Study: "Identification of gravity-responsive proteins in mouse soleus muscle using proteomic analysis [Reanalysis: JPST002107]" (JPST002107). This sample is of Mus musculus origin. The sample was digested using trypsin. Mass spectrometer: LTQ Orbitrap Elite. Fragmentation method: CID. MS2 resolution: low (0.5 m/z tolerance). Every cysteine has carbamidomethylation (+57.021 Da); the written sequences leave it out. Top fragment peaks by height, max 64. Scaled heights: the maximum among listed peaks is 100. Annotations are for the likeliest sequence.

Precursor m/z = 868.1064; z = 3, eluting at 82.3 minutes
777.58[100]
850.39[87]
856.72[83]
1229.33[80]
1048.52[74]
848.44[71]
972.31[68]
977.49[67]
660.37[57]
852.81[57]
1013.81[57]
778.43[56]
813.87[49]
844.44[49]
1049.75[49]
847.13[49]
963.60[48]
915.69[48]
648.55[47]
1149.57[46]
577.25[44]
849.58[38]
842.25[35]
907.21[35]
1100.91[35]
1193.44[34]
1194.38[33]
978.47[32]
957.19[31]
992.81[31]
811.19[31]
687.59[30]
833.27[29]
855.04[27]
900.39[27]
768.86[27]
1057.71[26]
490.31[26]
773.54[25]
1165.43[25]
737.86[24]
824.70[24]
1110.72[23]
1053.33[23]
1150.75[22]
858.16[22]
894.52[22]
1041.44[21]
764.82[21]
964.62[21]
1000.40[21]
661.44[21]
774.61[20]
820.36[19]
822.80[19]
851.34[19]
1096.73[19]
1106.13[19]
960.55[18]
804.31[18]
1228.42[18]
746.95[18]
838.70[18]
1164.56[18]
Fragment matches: 490.31 y6; 577.25 y7 +S; 848.44 y10 +AEA; 977.49 y11 +E; 1048.52 y12 +A; 1149.57 y13 +T; 746.95 y17^2+; 820.36 y18^2+ +F; 1165.43 y24^2+; 963.60 b9; 1110.72 b10 +F; 813.87 b16^2+; 1013.81 b20^2+; 1193.44 b25^2+; 737.86 y17-H2O^2+; 1100.91 b22^2+ or y23^2+; 849.58 y10 13C; 964.62 b9 13C; 978.47 y11 13C; 1150.75 y13 13C
Assignment: SSVKTLAYLFSGAQTAEAEASSGGAAK
Confidence in the match: 99%
Lower-ranked matches: none found
Monoisotopic mass: 2601.2922 Da
Explained intensity: 33%
Bonds covered: 10 of 26
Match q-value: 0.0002
Protein: Myosin-2 (Myh2, G3UW82)
Location: 615-641
Order not shown by the fragments: S1-V3, K4-L9, S11-Q14, A18-A20, S22-A25, A26-K27